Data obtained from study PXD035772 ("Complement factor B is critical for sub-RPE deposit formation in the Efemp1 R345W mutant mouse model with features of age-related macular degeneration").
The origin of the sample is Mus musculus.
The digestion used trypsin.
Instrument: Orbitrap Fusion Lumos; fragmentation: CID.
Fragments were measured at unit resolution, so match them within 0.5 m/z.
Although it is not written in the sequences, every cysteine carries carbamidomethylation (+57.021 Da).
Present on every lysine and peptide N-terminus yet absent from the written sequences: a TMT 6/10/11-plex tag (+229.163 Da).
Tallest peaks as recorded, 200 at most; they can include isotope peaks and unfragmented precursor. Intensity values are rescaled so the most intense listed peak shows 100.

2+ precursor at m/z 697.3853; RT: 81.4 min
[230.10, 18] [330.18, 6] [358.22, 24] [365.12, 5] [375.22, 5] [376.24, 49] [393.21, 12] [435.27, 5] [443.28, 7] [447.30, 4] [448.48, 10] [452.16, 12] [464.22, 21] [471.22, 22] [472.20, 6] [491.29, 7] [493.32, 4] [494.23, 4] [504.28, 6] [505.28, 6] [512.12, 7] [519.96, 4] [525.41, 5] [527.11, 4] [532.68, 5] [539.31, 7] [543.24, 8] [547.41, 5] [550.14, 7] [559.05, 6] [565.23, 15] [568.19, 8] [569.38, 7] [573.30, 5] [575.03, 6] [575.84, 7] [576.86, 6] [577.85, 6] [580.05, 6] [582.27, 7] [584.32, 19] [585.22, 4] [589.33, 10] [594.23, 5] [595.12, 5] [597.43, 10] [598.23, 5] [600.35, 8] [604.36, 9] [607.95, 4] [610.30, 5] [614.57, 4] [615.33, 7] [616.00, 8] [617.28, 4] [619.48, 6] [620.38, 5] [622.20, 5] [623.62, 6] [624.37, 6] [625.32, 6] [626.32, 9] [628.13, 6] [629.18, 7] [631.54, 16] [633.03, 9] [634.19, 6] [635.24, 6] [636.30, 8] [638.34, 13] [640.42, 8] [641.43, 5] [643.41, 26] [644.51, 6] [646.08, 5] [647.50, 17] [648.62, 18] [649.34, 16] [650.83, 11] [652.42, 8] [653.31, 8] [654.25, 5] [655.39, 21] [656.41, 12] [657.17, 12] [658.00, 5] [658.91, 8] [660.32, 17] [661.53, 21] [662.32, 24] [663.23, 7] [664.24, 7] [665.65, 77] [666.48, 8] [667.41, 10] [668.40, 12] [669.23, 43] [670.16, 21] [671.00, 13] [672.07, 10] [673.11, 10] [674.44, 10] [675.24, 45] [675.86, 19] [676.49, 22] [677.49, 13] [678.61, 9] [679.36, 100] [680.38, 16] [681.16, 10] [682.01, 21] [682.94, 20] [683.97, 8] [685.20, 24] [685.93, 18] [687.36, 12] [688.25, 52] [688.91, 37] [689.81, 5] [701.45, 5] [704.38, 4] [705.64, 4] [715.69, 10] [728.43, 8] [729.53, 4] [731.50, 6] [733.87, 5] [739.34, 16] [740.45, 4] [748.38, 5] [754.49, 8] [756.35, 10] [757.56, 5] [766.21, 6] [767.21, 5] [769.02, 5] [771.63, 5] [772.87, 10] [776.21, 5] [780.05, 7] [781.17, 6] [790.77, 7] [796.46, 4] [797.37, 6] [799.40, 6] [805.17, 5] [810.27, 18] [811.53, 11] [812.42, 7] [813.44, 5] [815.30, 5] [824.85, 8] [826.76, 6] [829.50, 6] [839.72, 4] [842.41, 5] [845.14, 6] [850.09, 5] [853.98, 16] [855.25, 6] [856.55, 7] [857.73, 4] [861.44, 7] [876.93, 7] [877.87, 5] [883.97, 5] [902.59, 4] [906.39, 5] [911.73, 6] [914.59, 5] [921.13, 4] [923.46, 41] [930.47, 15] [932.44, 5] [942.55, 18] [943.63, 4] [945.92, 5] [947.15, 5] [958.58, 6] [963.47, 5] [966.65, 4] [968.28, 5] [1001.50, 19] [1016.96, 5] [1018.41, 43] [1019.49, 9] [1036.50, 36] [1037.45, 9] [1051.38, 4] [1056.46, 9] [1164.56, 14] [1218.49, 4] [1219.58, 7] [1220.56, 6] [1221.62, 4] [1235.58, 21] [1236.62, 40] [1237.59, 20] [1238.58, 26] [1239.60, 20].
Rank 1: QILATGENYR [near certain]
Formula: C58[13C]4H101N16[15N]O19
Precursor error: -0.3 ppm
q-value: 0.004
Order not fixed by the main ion series: G6-E7
Identified fragments: [(452.16, "y3"), (739.34, "y6"), (810.27, "y7"), (923.46, "y8"), (1036.50, "y9"), (358.22, "b1"), (471.22, "b2"), (584.32, "b3"), (655.39, "b4"), (756.35, "b5"), (942.55, "b7"), (1056.46, "b8"), (1219.58, "b9"), (906.39, "y8-NH3"), (796.46, "b6-NH3"), (330.18, "a1"), (443.28, "a2"), (638.34, "b4-NH3 or y5"), (688.25, "parent-H2O^2"), (472.20, "b2 iso1"), (585.22, "b3 iso1"), (740.45, "y6 iso1"), (943.63, "b7 iso1"), (1037.45, "y9 iso1"), (1220.56, "b9 iso1")]